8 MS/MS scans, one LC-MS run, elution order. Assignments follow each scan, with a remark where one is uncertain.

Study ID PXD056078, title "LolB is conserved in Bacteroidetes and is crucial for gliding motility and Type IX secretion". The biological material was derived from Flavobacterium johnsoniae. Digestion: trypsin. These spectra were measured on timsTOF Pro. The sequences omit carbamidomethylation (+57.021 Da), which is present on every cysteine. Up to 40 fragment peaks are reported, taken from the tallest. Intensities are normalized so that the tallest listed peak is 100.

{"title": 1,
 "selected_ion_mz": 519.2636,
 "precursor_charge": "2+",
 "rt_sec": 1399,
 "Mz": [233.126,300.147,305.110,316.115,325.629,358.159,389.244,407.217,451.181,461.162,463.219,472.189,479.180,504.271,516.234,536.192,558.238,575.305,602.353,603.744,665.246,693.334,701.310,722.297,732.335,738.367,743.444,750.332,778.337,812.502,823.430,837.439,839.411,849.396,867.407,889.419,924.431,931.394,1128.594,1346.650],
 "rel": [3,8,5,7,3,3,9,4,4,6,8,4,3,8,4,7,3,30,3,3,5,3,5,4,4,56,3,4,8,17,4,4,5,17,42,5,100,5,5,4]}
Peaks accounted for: 316.115 int(ADE), 358.159 int(DEI), 389.244 y3, 463.219 b4, 479.180 int(EYAD), 504.271 y4, 575.305 y5, 738.367 y6, 750.332 a7, 778.337 b7, 849.396 y7-H2O, 867.407 y7, 924.431 y8
Sequence: LGEYADEIK (prob. 99%)

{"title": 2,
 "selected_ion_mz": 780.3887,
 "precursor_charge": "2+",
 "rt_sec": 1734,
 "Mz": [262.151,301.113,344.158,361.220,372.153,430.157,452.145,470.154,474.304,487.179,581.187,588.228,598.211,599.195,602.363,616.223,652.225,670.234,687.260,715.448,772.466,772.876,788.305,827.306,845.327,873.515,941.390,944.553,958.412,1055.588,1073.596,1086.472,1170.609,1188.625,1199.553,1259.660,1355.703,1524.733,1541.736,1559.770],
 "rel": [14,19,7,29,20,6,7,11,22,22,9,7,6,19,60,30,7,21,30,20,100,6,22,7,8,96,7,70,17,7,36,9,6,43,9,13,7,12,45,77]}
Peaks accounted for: 262.151 y2, 301.113 b3, 344.158 a4, 361.220 y3, 372.153 b4, 430.157 int(NADE), 470.154 b5-NH3, 474.304 y4, 487.179 b5, 588.228 a6, 598.211 b6-H2O, 599.195 b6-NH3, 602.363 y5, 616.223 b6, 670.234 b7-NH3, 687.260 b7, 715.448 y6, 772.466 y7, 788.305 b8, 845.327 b9, 873.515 y8, 941.390 b10-NH3, 944.553 y9, 958.412 b10, 1055.588 y10-H2O, 1073.596 y10, 1086.472 b11, 1170.609 y11-H2O, 1188.625 y11, 1199.553 b12, 1259.660 y12, 1355.703 y13-H2O, 1559.770 prec
Sequence: ADNADEATGIQIVSR (prob. 99%)

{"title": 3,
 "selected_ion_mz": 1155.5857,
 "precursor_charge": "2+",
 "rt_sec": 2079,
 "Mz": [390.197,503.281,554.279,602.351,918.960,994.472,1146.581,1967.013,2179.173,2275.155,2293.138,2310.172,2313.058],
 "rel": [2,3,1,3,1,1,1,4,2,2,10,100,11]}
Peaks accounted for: 390.197 y3, 503.281 y4, 602.351 y5, 994.472 b9-NH3, 1146.581 prec-H2O++, 1967.013 y17, 2310.172 prec
Sequence: QTNPIQNNTLENNNIVLDQK (prob. 60%)

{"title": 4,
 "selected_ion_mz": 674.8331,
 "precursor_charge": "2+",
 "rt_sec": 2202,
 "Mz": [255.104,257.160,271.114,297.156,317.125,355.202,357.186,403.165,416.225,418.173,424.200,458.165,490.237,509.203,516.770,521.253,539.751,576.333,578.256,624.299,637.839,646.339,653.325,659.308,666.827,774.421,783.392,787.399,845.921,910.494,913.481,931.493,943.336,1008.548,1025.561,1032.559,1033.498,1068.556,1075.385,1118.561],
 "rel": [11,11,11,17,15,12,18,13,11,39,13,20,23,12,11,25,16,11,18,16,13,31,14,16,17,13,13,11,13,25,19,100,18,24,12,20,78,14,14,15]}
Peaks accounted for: 317.125 b3, 418.173 b4, 458.165 int(PNMD), 516.770 y9++, 913.481 y8-H2O, 931.493 y8
Sequence: CGVTPNMDLLTK (prob. 60%)

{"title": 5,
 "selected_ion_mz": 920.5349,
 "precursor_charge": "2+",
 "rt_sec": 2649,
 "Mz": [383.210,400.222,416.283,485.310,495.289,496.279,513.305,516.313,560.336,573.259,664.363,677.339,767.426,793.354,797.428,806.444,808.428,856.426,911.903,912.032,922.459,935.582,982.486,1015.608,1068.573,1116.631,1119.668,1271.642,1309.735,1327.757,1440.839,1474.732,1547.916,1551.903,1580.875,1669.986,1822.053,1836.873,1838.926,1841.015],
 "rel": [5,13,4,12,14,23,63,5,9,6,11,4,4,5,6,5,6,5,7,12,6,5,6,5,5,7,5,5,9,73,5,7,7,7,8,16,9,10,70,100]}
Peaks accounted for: 400.222 b4, 416.283 y4, 485.310 a5, 495.289 b5-H2O, 496.279 b5-NH3, 513.305 b5, 560.336 y6, 808.428 b8-NH3, 912.032 prec-NH3++, 1015.608 y10, 1309.735 y13-H2O, 1327.757 y13, 1440.839 y14, 1551.903 y15-NH3, 1580.875 b16
Sequence: GLTQIPNTQITLSGGVLK (prob. 90%)

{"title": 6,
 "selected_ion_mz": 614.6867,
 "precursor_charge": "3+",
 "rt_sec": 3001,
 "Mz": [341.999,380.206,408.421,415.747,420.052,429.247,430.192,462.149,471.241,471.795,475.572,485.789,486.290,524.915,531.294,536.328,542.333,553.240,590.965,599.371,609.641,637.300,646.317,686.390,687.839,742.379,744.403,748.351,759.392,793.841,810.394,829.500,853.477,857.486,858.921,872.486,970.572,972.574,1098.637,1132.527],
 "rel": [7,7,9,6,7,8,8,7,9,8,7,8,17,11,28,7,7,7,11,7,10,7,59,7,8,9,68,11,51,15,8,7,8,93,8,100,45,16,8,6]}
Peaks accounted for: 380.206 y6++, 429.247 b8++, 471.241 int(LIDE), 485.789 b9++, 531.294 y4, 542.333 b10++, 646.317 y5, 742.379 y6-NH3, 744.403 b7, 759.392 y6, 857.486 b8, 872.486 y7, 970.572 b9, 1098.637 y9
Sequence: KGPIFSNLILIDEINR (prob. 90%)

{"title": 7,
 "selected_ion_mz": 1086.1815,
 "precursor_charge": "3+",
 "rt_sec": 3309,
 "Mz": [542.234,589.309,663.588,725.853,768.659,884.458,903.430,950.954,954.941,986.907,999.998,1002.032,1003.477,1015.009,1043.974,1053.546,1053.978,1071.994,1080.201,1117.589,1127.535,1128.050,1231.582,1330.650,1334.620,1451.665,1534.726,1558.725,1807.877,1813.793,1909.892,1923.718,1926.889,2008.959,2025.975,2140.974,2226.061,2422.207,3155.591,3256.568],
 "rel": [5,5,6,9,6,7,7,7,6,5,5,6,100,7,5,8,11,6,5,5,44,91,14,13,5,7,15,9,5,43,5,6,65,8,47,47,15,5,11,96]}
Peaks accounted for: 589.309 y5, 725.853 b13++, 954.941 b17-H2O++, 1003.477 y9, 1080.201 prec-H2O+++, 1127.535 b20++, 1231.582 y11, 1330.650 y12, 1334.620 b24++, 1813.793 b16, 1909.892 b17-NH3, 1926.889 b17, 2008.959 b18-NH3, 2025.975 b18, 2140.974 b19, 2422.207 b22
Sequence: NQAIVWHDETQGATFDIVDIPADMVDEVK (prob. 90%)

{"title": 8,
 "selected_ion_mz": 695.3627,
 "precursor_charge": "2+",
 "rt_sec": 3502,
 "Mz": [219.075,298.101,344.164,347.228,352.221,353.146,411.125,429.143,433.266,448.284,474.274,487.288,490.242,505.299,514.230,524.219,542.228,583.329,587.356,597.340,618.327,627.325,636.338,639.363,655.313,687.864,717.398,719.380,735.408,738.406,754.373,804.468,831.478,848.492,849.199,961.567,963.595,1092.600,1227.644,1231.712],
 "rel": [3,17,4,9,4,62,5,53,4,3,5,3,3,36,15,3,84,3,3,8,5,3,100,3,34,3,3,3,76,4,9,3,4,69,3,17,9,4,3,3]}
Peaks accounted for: 298.101 b3, 347.228 y3, 429.143 b4, 448.284 y4, 487.288 y5-H2O, 505.299 y5, 514.230 a5, 524.219 b5-H2O, 542.228 b5, 618.327 y6-H2O, 636.338 y6, 655.313 b6, 717.398 y7-H2O, 735.408 y7, 754.373 b7, 848.492 y8, 961.567 y9, 1092.600 y10
Sequence: [Gln->pyro-Glu]-QADMLLVMGTISK (prob. 99%)